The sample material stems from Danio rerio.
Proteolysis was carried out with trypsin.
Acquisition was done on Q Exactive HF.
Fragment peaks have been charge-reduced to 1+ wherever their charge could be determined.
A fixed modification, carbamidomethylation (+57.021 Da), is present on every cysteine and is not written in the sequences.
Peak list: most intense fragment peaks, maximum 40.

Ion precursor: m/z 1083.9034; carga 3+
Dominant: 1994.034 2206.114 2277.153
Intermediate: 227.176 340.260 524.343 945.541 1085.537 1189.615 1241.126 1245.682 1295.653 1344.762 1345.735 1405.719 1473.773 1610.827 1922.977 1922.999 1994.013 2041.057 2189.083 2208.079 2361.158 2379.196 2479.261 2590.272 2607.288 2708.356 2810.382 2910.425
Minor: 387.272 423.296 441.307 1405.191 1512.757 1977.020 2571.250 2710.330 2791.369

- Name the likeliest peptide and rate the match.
  LILTTTQTTAPDAPTNHEVSNVQETSIVIR
ID confidence: confident

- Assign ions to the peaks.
  - 227.176: b2
- 340.260: b3
- 387.272: y3
- 423.296: b4-18
- 441.307: b4
- 524.343: b5-18
- 945.541: y8
- 1189.615: y22^2
- 1245.682: y11
- 1295.653: y24-17^2
- 1344.762: y12
- 1405.191: y26^2
- 1473.773: y13
- 1610.827: y14
- 1922.999: y17
- 1977.020: y18-17
- 1994.034: y18
- 2189.083: b21-17
- 2206.114: b21
- 2277.153: y21
- 2361.158: y22-17
- 2479.261: y23
- 2590.272: y24-17
- 2607.288: y24
- 2708.356: y25
- 2791.369: y26-18
- 2910.425: y27

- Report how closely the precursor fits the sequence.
  theoretical_mz=1083.9036; error=-0.1 ppm.

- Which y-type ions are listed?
  y3, y8, y11, y12, y13, y14, y17, y18, y21, y22, y23, y24, y25, y26 and y27.

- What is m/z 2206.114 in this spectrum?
  The signal at m/z 2206.114 corresponds to b21, namely the first 21 residues (LILTTTQTTAPDAPTNHEVSN), charge 1+.

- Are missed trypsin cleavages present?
  There are none.